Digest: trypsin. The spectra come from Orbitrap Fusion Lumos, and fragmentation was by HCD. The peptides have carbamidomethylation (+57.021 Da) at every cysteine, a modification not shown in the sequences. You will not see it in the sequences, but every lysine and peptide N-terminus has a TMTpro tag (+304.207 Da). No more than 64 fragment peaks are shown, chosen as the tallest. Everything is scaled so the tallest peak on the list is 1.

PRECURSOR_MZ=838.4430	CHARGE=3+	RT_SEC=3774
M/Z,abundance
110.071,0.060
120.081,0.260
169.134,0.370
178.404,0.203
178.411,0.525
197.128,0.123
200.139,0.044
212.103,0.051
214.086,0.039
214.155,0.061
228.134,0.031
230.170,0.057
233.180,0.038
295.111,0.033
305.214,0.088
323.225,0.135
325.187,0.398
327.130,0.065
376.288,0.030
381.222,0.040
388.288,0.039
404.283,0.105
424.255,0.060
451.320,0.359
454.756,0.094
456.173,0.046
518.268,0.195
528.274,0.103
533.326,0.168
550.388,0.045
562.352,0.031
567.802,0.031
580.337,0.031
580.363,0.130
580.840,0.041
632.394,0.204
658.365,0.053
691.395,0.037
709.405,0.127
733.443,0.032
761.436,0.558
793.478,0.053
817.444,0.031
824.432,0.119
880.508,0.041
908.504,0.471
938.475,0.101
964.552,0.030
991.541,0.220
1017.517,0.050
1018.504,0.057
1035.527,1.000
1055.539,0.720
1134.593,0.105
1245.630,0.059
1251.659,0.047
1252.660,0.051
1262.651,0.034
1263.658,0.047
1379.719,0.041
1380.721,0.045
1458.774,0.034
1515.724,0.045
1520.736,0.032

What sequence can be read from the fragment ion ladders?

The precursor at m/z 838.4430, charge 3+, has a neutral mass of 2512.307 Da.

The y-ion series, read from the C-terminus, with a start of 19.018 (water plus a proton):
y1 451.320: +432.302 = K(+304.21)
y2 580.363: +129.043 = E
y3 709.405: +129.042 = E
y4 824.432: +115.027 = D
y5 938.475: +114.043 = N
y6 1035.527: +97.052 = P
y7 1134.593: +99.066 = V
y8 1262.651: +128.058 = Q
y10 1458.774: +196.123 = a gap that could be P + V
MH+ exceeds the last y ion by 1054.54, corresponding to an open gap

b ions read from the N-terminal end; the starting point is a proton (1.007):
b1 404.283: +403.276 = V with the terminal +304.21
b2 533.326: +129.043 = E
b3 632.394: +99.068 = V
b4 761.436: +129.042 = E
b5 908.504: +147.068 = F
b6 1055.539: +147.035 = M(+15.99)
b8 1251.659: +196.120 = a gap that could be P + V
b9 1379.719: +128.060 = Q

Result: VEVEFM[+15.9949]{196.120}QVPNDEEK, incomplete where a mass is shown.

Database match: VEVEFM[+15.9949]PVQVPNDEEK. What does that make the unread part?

Gap 196.120 -> PV (196.121)
Whole peptide: calculated 2512.302 Da, measured 2512.307.

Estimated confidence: firm, 99%
Annotation: 451.320 y(1); 580.363 y(2); 709.405 y(3); 824.432 y(4); 938.475 y(5); 1035.527 y(6); 518.268 y(6)(2+); 1134.593 y(7); 567.802 y(7)(2+); 1262.651 y(8); 1458.774 y(10); 404.283 b(1); 533.326 b(2); 632.394 b(3); 761.436 b(4); 908.504 b(5); 1055.539 b(6); 1251.659 b(8); 1379.719 b(9); 562.352 y(2)-H2O; 691.395 y(3)-H2O; 1017.517 y(6)-H2O; 1018.504 y(6)-NH3; 1245.630 y(8)-NH3; 991.541 b(6)-CH4SO; 376.288 a(1); 733.443 a(4); 880.508 a(5); 169.134 internal PV-CO; 197.128 internal PV; 200.139 internal VQ-CO; 212.103 internal PN; 228.134 internal VQ; 295.111 internal FM[+15.9949]; 325.187 internal PVQ; 327.130 internal PND; 424.255 internal PVQV; 456.173 internal PNDE; 120.081 F immonium; 305.214 intact tag; 1252.660 b(8) 13C; 1263.658 y(8) 13C; 1380.721 b(9) 13C